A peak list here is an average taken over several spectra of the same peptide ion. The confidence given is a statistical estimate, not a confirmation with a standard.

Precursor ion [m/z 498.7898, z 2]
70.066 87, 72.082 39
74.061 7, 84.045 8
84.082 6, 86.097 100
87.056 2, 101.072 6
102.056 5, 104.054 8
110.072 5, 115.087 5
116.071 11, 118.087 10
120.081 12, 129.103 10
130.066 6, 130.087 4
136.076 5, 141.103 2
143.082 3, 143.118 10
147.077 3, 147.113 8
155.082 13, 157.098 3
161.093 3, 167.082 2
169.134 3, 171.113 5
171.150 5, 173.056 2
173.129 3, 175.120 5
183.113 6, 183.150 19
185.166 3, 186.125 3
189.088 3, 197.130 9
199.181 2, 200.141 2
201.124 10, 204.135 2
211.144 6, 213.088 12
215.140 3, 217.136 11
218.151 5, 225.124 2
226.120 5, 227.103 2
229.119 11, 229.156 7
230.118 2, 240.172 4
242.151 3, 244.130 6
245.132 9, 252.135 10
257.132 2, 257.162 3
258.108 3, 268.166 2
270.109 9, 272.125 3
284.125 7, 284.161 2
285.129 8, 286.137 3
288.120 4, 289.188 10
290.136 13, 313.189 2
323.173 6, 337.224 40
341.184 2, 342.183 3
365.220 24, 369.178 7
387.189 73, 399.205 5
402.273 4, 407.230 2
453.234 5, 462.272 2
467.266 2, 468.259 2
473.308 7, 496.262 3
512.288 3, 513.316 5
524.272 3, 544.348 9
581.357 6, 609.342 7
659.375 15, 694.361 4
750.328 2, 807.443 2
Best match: E[-18.0106]LLDAAIAAK (confident)
Chemical formula: C45H77N11O14; Cleavages seen: 8 of 9; Protein match: Chaperone protein HscA (hscA, P0A6Z1); Position in protein: 266-275; Taxon: Escherichia coli; Order taken from the database: E1-L2
Fragment ions: 84.045 a1, 84.082 Imm-K-NH3, 86.097 Imm-L/I, 129.103 y1-H2O, 130.087 y1-NH3, 147.113 y1, 197.130 a2, 200.141 y2-H2O, 201.124 y2-NH3, 218.151 y2, 225.124 b2, 258.108 internal-DAA, 289.188 y3, 402.273 y4, 453.234 b4, 473.308 y5, 524.272 b5, 544.348 y6, 659.375 y7

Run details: This one is from Escherichia coli. Fragmented using HCD.